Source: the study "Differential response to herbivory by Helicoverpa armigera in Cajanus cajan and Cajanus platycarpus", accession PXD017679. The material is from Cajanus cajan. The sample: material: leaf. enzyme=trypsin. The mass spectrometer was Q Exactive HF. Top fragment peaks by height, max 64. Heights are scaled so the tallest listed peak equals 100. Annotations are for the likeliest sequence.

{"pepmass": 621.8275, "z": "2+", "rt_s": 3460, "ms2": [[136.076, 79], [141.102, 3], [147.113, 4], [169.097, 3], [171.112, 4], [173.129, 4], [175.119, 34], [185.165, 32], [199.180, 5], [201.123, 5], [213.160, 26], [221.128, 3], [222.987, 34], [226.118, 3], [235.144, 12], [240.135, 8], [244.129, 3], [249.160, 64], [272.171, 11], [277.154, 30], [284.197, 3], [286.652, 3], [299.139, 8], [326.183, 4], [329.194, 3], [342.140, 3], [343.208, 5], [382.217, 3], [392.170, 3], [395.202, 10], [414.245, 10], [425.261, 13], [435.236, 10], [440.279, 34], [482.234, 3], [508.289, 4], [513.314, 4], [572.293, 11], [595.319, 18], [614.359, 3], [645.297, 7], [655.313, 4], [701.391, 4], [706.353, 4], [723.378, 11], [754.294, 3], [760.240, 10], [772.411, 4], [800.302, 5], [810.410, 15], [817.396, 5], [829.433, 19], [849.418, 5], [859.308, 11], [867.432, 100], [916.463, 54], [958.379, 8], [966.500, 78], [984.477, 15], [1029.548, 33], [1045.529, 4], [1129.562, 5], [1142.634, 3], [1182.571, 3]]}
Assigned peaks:
Imm-Y: 136.076
int(LG): 171.112
int(SL-CO): 173.129
y1+: 175.119
int(SL): 201.123
int(VGS-H2O): 226.118
int(VGS): 244.129
a2+: 249.160
b2+: 277.154
y3+: 395.202
y4+: 508.289
y5+: 595.319
y6-NH3+: 706.353
y6+: 723.378
y7+: 810.410
y8-H2O+: 849.418
y8+: 867.432
y9+: 966.500
y10+: 1129.562
Candidate: LYVGSQSLGYR (secure)
Modifications: none | Monoisotopic mass: 1241.6404 Da | Precursor error: +0.0 ppm | Matched intensity: 51% | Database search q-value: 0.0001 | Residues the ladder does not order: G9-Y10